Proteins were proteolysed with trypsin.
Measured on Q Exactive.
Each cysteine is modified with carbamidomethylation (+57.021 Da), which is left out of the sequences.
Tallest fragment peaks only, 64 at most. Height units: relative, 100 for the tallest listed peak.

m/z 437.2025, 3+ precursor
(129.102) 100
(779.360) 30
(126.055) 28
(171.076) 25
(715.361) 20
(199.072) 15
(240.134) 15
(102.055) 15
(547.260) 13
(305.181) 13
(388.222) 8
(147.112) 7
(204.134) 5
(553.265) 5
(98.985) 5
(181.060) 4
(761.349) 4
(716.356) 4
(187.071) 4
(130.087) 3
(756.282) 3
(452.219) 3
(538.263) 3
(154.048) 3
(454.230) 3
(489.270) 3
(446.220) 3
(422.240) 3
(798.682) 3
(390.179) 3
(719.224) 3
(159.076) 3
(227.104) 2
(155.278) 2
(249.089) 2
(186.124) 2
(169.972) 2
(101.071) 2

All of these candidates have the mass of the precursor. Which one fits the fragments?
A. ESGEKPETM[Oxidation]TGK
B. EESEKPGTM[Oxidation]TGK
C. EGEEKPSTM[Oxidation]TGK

A
Matched ions (b and y): 9 for A, 5 for B and 6 for C.

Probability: 0.99
Peak labels:
147.112: y1
204.134: y2
305.181: y3
452.219: y4
553.265: y5
779.360: y7
390.179: y7++
454.230: y8++
547.260: y10++
129.102: y1-H2O
130.087: y1-NH3
186.124: y2-H2O
715.361: y7-CH4SO
761.349: y7-H2O
538.263: y10-H2O++
199.072: b2-H2O
102.055: a1